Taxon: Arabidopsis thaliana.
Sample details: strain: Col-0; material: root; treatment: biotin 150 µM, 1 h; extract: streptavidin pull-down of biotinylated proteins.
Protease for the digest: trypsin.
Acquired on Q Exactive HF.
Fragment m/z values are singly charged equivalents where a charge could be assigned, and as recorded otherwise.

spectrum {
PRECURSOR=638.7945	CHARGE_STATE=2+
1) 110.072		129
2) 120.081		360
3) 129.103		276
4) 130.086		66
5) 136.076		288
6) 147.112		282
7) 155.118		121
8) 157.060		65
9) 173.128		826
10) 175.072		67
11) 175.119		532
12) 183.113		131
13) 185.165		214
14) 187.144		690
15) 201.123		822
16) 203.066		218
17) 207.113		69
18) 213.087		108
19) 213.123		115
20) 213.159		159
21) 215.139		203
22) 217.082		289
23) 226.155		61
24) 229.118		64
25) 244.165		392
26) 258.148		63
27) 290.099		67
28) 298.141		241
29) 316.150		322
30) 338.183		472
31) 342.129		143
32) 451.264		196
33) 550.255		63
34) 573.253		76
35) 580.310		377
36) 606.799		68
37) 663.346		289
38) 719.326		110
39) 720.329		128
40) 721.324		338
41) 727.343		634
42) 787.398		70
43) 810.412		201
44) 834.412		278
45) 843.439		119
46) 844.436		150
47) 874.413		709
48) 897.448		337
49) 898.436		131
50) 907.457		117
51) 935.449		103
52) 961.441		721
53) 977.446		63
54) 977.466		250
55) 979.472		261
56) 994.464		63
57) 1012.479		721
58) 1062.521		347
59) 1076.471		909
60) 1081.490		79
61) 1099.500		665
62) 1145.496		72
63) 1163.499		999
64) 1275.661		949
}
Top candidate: LSDSFM[Oxidation]ELYR
P(correct): 99%
Modified residues: oxidation on M6
Calculated monoisotopic mass: 1275.5805 Da
Mass error: -4.8 ppm
Matched intensity: 62%
Bond coverage: 9 of 9
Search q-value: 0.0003
Marked peaks: F immonium = 120.081, Y immonium = 136.076, a2 = 173.128, int. SD-CO = 175.072, y1 = 175.119, b2-H2O = 183.113, b2 = 201.123, int. SD = 203.066, int. SDS = 290.099, b3-H2O = 298.141, b3 = 316.150, y2 = 338.183, y3 = 451.264, b5 = 550.255, y9-H2O^2+ = 573.253, y4 = 580.310, precursor-CH4SO^2+ = 606.799, y5-CH4SO = 663.346, y5 = 727.343, y6-CH4SO = 810.412, y6 = 874.413, y7-CH4SO = 897.448, y7 = 961.441, y8-CH4SO = 1012.479, y8 = 1076.471, y9-CH4SO = 1099.500, y9-H2O = 1145.496, y9 = 1163.499